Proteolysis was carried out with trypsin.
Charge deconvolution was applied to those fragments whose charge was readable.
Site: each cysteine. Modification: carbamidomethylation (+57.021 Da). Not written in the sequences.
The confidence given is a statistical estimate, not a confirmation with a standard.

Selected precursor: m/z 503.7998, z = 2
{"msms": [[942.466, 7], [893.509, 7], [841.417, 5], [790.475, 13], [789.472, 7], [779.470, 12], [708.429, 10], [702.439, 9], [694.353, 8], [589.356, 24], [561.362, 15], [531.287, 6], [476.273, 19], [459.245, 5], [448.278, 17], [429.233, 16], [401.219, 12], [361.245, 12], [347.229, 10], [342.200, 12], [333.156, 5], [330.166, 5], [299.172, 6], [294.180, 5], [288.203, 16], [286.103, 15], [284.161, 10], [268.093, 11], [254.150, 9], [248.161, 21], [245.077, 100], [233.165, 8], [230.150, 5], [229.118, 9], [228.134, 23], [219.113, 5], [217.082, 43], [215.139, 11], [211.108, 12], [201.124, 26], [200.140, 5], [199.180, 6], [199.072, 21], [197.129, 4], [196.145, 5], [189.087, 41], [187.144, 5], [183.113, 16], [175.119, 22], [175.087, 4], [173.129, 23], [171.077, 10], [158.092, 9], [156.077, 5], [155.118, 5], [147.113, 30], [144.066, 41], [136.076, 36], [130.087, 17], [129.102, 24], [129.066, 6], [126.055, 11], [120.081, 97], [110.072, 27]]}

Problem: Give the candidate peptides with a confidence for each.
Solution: LNAFITSIK
P(correct): 99%

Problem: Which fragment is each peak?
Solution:
F immonium 120.081
y1 147.113
y1-18 129.102
b2 228.134
y4 448.278
y1-17 130.087
y5 561.362
y7 779.470
b2-17 211.108
y3 347.229
y6 708.429
y8 893.509
b3 299.172
int(NAF) 333.156
a2 200.140

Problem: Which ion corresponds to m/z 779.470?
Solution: The peak at m/z 779.470 belongs to y7, i.e. the last 7 residues (AFITSIK), charge 1+.

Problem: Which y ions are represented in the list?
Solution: y1, y3, y4, y5, y6, y7 and y8.

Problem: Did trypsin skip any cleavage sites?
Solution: Count: 0.